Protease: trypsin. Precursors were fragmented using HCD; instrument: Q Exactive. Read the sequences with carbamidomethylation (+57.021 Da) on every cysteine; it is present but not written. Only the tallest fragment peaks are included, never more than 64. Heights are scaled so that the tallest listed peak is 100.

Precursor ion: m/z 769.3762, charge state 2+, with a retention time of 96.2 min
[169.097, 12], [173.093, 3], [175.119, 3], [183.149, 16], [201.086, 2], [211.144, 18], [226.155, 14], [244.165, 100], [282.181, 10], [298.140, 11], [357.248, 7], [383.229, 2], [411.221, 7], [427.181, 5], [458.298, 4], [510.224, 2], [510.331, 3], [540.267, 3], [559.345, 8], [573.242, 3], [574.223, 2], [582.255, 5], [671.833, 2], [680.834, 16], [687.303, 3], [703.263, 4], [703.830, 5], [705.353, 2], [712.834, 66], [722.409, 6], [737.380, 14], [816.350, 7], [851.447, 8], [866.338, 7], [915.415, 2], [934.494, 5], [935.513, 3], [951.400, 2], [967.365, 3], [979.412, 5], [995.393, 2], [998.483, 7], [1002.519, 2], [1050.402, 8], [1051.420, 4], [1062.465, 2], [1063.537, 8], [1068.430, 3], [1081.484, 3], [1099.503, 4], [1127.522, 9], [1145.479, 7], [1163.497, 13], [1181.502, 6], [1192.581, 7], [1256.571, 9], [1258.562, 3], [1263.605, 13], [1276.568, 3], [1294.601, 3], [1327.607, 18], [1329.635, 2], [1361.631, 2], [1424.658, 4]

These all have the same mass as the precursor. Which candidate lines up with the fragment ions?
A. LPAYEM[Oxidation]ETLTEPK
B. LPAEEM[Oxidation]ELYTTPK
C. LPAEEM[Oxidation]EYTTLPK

The peptide is LPAEEM[Oxidation]EYTTLPK (C). How many b and y ions match? 9 for A, 16 for B and 21 for C.

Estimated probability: 0.99
Assigned peaks: 244.165: y2; 357.248: y3; 458.298: y4; 559.345: y5; 722.409: y6; 851.447: y7; 998.483: y8; 1127.522: y9; 1256.571: y10; 1327.607: y11; 1424.658: y12; 712.834: y12^2+; 211.144: b2; 282.181: b3; 411.221: b4; 540.267: b5; 687.303: b6; 816.350: b7; 979.412: b8; 1181.502: b10; 1294.601: b11; 226.155: y2-H2O; 934.494: y8-CH4SO; 1063.537: y9-CH4SO; 1192.581: y10-CH4SO; 1263.605: y11-CH4SO; 680.834: y12-CH4SO^2+; 703.830: y12-H2O^2+; 915.415: b8-CH4SO; 1163.497: b10-H2O; 1276.568: b11-H2O; 183.149: a2; 383.229: a4; 737.380: prec-CH4SO^2+; 169.097: internal-PA; 173.093: internal-AE-CO; 201.086: internal-AE; 298.140: internal-PAE; 427.181: internal-PAEE; 703.263: internal-PAEEM[Oxidation]E